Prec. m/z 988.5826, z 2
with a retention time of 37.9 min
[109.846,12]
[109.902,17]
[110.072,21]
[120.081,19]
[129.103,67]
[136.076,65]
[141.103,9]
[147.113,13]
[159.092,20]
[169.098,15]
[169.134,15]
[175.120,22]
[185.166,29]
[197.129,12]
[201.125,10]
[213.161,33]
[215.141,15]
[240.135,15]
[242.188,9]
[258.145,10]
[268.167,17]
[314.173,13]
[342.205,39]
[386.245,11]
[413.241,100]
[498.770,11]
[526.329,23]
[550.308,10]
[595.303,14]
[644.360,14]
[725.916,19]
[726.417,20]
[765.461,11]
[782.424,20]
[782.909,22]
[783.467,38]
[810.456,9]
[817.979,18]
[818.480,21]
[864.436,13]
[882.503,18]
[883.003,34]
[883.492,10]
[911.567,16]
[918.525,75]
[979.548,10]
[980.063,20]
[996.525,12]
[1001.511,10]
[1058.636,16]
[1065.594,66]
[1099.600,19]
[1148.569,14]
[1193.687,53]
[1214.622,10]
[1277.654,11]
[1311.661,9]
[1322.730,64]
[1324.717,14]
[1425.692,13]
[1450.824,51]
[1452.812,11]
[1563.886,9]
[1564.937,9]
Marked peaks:
y1 +R: 175.120
y4 +YWA: 595.303
y7 +PLL: 918.525
y8 +F: 1065.594
y9 +K: 1193.687
y10 +E: 1322.730
y11 +K: 1450.824
y11++: 725.916
y13++ +AI: 817.979
y14++ +E: 882.503
b2 +VI: 213.161
b3 +E: 342.205
b4 +A: 413.241
b5 +I: 526.329
b7 +KE: 783.467
b8 +K: 911.567
b9 +F: 1058.636
b7-H2O: 765.461
a2: 185.166
precursor-NH3++: 980.063
internal KE-H2O: 240.135
internal IK: 242.188
internal KE: 258.145
internal IEA: 314.173
internal KEK: 386.245
imm(F): 120.081
imm(Y): 136.076
imm(W): 159.092
y11++ isotope: 726.417
y13++ isotope: 818.480
y14++ isotope: 883.003
Possible sequences:
#1 VIEAIKEKFPLLYWAR, probability 99%
Mods: none
Elemental formula: C97H150N22O22
Explained intensity: 67%
Cleavages seen: 10 of 15
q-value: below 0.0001
Source protein: CBS domain protein/ACT domain protein (DVU_2774, Q727T0)
Location: 202-217
Observed mass: 1975.151 Da

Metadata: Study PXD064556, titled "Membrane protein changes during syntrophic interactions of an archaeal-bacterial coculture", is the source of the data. Species in the dataset: Nitratidesulfovibrio vulgaris str. Hildenborough and Methanococcus maripaludis S2. Sample conditions: material: whole cells; medium: CCMA medium, anaerobic, 37 °C; time: stationary phase. The enzyme used for digestion was trypsin. Which instrument and fragmentation? Orbitrap Exploris 480 and HCD.